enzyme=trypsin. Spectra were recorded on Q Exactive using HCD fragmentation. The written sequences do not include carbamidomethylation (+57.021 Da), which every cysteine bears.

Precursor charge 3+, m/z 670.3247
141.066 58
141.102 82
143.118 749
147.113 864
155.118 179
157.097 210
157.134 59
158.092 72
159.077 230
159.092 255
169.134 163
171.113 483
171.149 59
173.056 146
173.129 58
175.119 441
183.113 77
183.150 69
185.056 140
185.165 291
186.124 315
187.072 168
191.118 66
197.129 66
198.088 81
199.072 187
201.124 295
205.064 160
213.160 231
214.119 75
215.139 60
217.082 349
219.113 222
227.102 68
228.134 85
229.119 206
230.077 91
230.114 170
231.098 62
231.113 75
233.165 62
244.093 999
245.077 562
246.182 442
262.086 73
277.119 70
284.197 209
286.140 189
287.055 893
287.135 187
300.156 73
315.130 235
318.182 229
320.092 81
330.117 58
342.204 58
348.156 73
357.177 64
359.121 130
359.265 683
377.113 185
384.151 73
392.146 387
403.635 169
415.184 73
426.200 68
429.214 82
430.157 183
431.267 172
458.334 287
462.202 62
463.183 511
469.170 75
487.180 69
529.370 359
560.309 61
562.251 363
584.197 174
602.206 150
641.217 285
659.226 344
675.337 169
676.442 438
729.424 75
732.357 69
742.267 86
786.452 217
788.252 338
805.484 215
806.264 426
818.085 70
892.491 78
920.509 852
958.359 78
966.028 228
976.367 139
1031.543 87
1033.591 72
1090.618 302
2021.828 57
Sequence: AGDADGDGM[+15.9949]IGIDEFAVLVK, 0.99
Formula: C86H137N21O32S; Calculated monoisotopic mass: 2007.9459 Da; Bond coverage: 17 of 19; Stretches of unproven order: A1-D3
Annotation: 147.113 is y1 +K; 246.182 is y2 +V; 359.265 is y3 +L; 458.334 is y4 +V; 529.370 is y5 +A; 676.442 is y6 +F; 805.484 is y7 +E; 920.509 is y8 +D; 1033.591 is y9 +I; 1090.618 is y10 +G; 244.093 is b3 +AGD; 315.130 is b4 +A; 430.157 is b5 +D; 487.180 is b6 +G; 602.206 is b7 +D; 659.226 is b8 +G; 806.264 is b9 +M[+15.9949]; 976.367 is b11 +IG; 469.170 is b6-18; 584.197 is b7-18; 641.217 is b8-18; 742.267 is b9-64; 788.252 is b9-18; 958.359 is b11-18; 287.135 is a4; 230.077 is int(GDG); 284.197 is int(IGI); 286.140 is int(GID); 318.182 is int(FAV); 320.092 is int(DGM[+15.9949]); 348.156 is int(EFA); 359.121 is int(GDAD); 377.113 is int(GDGM[+15.9949]); 392.146 is int(DEF); 415.184 is int(GIDE); 431.267 is int(FAVL); 463.183 is int(DEFA)